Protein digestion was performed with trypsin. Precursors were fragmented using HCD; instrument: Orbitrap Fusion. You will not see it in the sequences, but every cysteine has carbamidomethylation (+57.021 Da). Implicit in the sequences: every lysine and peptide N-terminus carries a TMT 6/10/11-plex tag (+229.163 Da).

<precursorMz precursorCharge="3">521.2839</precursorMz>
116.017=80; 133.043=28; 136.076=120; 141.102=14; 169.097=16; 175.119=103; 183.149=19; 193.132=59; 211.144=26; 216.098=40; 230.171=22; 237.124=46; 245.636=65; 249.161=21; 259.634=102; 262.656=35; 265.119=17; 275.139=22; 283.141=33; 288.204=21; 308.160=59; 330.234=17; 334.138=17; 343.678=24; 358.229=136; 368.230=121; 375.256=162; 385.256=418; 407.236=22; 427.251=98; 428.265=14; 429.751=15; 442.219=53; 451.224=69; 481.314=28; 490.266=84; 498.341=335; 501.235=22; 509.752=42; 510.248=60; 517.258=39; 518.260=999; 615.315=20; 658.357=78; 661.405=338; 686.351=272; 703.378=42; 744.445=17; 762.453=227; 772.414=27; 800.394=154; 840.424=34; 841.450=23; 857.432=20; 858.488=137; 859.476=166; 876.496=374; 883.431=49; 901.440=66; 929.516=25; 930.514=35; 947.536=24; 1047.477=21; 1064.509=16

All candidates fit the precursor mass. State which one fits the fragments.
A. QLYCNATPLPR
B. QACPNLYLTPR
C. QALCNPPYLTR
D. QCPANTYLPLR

Choice D, QCPANTYLPLR. Matching b and y ions: 4 for A, 6 for B, 2 for C and 16 for D.

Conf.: 99%
Interpreted peaks:
b_2: 518.260
y_3: 385.256
y_7: 876.496
y_5: 661.405
y_4: 498.341
b_4: 686.351
y_6: 762.453
y_7-NH3: 859.476
b_5: 800.394
y_7-H2O: 858.488
b_1: 358.229
y_3-NH3: 368.230
imm(Y): 136.076
y_1: 175.119
a_2: 490.266
a_4: 658.357
b_6: 901.440
y_3²⁺: 193.132
b_6-H2O: 883.431
int. TY-CO: 237.124
int. NT: 216.098
y_8-NH3: 930.514
int. PAN: 283.141
y_4-NH3: 481.314
imm(C(cam)): 133.043
int. LP: 211.144
y_8-H2O: 929.516
y_8: 947.536
b_2-NH3: 501.235
tag ion: 230.171
b_7-NH3: 1047.477
y_2: 288.204
b_3: 615.315
int. LP-CO: 183.149
a_1: 330.234
y_6-H2O: 744.445
int. TY: 265.119
b_7: 1064.509
int. PA: 169.097
y_7-H2O²⁺: 429.751
int. PA-CO: 141.102